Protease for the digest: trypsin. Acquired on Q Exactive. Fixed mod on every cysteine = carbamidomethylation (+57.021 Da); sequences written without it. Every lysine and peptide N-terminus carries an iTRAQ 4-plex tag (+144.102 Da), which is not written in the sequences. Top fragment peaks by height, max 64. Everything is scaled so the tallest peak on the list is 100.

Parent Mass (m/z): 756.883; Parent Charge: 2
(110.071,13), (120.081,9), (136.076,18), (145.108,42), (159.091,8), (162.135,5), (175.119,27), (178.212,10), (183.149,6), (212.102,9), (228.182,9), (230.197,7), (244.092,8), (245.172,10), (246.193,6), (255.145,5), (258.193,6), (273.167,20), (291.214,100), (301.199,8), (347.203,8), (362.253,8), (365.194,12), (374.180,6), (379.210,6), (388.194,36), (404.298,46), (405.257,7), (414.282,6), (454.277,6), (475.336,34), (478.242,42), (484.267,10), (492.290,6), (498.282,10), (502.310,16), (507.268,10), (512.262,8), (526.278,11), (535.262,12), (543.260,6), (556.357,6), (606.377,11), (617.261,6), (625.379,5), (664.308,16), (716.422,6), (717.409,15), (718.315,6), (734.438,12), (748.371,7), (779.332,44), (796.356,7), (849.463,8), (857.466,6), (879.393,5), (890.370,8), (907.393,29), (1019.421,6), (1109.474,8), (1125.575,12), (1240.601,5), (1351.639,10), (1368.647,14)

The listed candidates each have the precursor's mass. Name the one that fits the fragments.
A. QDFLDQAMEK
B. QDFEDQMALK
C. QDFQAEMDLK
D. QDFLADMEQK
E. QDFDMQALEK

(B)

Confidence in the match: confident, 99%
Peak labels: [(291.21, "y1"), (404.30, "y2"), (779.33, "b5"), (145.11, "cleaved tag"), (388.19, "b2"), (475.34, "y3"), (907.39, "b6"), (273.17, "b1"), (664.31, "b4"), (717.41, "y5-17"), (734.44, "y5"), (535.26, "b3"), (1125.58, "y8"), (606.38, "y4"), (245.17, "a1"), (507.27, "a3"), (120.08, "imm F"), (1109.47, "b8"), (244.09, "internal-DQ"), (849.46, "y6"), (890.37, "b6-17"), (748.37, "prec-17^2"), (879.39, "a6"), (1240.60, "y9")]